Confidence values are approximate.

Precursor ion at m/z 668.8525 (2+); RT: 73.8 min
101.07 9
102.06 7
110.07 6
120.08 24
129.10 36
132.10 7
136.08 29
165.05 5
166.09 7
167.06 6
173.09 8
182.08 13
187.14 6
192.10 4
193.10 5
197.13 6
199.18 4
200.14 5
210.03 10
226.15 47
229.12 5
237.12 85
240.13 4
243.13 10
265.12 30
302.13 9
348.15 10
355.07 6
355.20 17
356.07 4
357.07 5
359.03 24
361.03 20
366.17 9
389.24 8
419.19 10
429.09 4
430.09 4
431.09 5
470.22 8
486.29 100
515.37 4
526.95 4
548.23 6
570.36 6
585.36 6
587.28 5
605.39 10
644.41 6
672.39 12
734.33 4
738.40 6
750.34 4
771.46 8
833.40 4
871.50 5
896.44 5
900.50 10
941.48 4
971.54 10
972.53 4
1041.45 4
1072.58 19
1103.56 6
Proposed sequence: TYTAEVSVPKEL
How sure: 99%
Molecular formula: C60H97N13O21
Calculated mass: 1335.6922 Da
Precursor mass error: -1.3 ppm
Share of listed intensity explained: 61%
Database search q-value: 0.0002
From protein: Leukotriene A-4 hydrolase (LTA4H, P09960)
Position in protein: 156-167
Protein's organism: Homo sapiens
Annotated peaks:
ion	m/z
y4	486.29
a2	237.12
PK internal	226.15
b2	265.12
Y immonium	136.08
y10	1072.58
PKE internal	355.20
y6	672.39
b3-H2O	348.15
y2-H2O	243.13
y9	971.54
b4-H2O	419.19
y8	900.50
b3	366.17
TAE internal	302.13
y3	389.24
TA internal	173.09
y7	771.46
y1	132.10
E immonium	102.06
b5-H2O	548.23
y5	585.36
VP internal	197.13
EV internal	229.12
b8-H2O	833.40
b7-H2O	734.33

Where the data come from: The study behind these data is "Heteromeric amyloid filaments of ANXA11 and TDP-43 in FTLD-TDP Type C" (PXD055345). Species: Homo sapiens. Protein cleavage by chymotrypsin. Instrument: Q Exactive Plus; fragmentation: HCD.